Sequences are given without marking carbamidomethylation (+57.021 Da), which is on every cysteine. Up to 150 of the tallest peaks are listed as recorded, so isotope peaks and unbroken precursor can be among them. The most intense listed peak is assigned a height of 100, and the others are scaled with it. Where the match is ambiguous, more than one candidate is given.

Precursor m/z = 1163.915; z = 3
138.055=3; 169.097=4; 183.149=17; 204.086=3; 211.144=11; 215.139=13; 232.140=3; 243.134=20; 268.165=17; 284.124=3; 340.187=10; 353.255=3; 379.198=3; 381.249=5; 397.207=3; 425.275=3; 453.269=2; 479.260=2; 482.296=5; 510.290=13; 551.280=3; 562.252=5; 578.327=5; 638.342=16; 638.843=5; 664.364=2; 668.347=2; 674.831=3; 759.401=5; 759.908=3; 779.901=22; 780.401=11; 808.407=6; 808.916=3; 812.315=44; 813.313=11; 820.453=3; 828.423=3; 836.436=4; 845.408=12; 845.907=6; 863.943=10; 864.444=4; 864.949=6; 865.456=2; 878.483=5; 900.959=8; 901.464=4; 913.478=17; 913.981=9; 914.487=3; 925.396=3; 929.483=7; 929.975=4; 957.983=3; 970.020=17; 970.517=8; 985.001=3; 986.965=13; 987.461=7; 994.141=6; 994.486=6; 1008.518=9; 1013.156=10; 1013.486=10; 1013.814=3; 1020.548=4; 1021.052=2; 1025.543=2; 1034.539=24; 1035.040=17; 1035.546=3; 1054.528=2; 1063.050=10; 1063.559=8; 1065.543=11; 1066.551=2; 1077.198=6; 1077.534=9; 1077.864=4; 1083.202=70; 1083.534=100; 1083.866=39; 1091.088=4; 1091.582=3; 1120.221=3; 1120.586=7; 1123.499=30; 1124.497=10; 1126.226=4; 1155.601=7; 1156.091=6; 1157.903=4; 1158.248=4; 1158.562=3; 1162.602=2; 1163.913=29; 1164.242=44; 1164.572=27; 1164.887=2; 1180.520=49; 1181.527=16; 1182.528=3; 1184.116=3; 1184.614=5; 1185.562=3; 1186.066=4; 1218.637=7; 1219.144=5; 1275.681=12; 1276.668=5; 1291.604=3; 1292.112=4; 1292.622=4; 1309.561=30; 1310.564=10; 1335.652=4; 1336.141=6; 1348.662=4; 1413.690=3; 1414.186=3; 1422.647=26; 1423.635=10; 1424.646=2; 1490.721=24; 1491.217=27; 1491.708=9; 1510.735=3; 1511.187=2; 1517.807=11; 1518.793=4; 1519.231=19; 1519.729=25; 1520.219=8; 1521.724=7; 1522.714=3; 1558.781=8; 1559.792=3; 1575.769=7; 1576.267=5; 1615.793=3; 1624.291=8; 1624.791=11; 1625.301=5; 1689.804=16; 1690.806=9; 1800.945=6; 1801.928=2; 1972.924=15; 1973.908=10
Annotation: 232.140 [y2]; 812.315 [y6]; 925.396 [y7]; 1123.499 [y9]; 562.252 [y9 2+]; 1180.520 [y10]; 1309.561 [y11]; 1422.647 [y12]; 1521.724 [y13]; 1689.804 [y15]; 845.408 [y15 2+]; 1972.924 [y18]; 986.965 [y18 2+]; 1185.562 [y22 2+]; 1335.652 [y25 2+]; 1413.690 [y27 2+]; 1490.721 [y29 2+]; 1519.231 [y30 2+]; 1575.769 [y31 2+]; 1624.291 [y32 2+]; 1083.202 [y32 3+]; 1126.226 [y33 3+]; 243.134 [b2]; 340.187 [b3]; 453.269 [b4]; 510.290 [b5]; 664.364 [b7]; 820.453 [b9]; 1517.807 [b16]; 759.401 [b16 2+]; 836.436 [b18 2+]; 1800.945 [b19]; 900.959 [b19 2+]; 985.001 [b21 2+]; 1034.539 [b22 2+]; 1091.088 [b23 2+]; 1155.601 [b24 2+]; 1184.116 [b25 2+]; 1510.735 [y30-NH3 2+]; 1615.793 [y32-NH3 2+]; 1025.543 [b22-H2O 2+]; 215.139 [a2]; 425.275 [a4]; 482.296 [a5]; 1157.903 [precursor-H2O 3+]; 1163.913 [precursor 3+]; 169.097 [int(PA)]; 183.149 [int(PL-CO)]; 211.144 [int(PL)]; 268.165 [int(PLG)]; 284.124 [int(PGE)]; 381.249 [int(PAVL)]; 397.207 [int(EPLG)]; 479.260 [int(PLGPGG)]; 551.280 [int(PGEPAV)]; 759.908 [b16 2+ 13C]; 813.313 [y6 13C]; 845.907 [y15 2+ 13C]; 901.464 [b19 2+ 13C]; 987.461 [y18 2+ 13C]; 1035.040 [b22 2+ 13C]; 1035.546 [b22 2+ 13C2]; 1083.534 [y32 3+ 13C]; 1083.866 [y32 3+ 13C2]; 1091.582 [b23 2+ 13C]; 1124.497 [y9 13C]; 1156.091 [b24 2+ 13C]; 1158.248 [precursor-H2O 3+ 13C]; 1164.242 [precursor 3+ 13C]; 1164.572 [precursor 3+ 13C2]; 1164.887 [precursor 3+ 13C3]; 1181.527 [y10 13C]; 1182.528 [y10 13C2]; 1184.614 [b25 2+ 13C]; 1186.066 [y22 2+ 13C]; 1310.564 [y11 13C]; 1336.141 [y25 2+ 13C]; 1414.186 [y27 2+ 13C]; 1423.635 [y12 13C]; 1424.646 [y12 13C2]; 1491.217 [y29 2+ 13C]; 1491.708 [y29 2+ 13C2]; 1518.793 [b16 13C]; 1519.729 [y30 2+ 13C]; 1520.219 [y30 2+ 13C2]; 1522.714 [y13 13C]; 1576.267 [y31 2+ 13C]; 1624.791 [y32 2+ 13C]; 1625.301 [y32 2+ 13C2]; 1690.806 [y15 13C]; 1801.928 [b19 13C]; 1973.908 [y18 13C]
Interpretation: LEPLGPGGVSGRPGKDPGEPAVLEGPTLPCCYGR [almost certain]
Modified residues: only the fixed ones
Chemical formula: C151H241N43O48S2
Theoretical neutral mass: 3488.7181 Da
Matched intensity: 76%
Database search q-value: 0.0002
Protein match: Protein bassoon (Bsn, O88737)
Location: 3263-3296
Organism: Mus musculus
Order not fixed by the main ion series: P6-G7, G8-V9, S10-R12, P13-D16, P17-G18, P20-A21, P26-T27, P29-Y32, G33-R34

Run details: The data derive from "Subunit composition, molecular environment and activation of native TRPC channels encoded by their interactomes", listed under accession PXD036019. Species in the dataset: Mus musculus and Rattus norvegicus. Recorded for this sample: material: brain plasma membrane-enriched fraction; genotype: TRPC1 knockout; treatment: affinity purification with anti-TRPC1 antibodies (1A+1B); extract: solubilised in ComplexioLyte CL-91. Protease used: trypsin.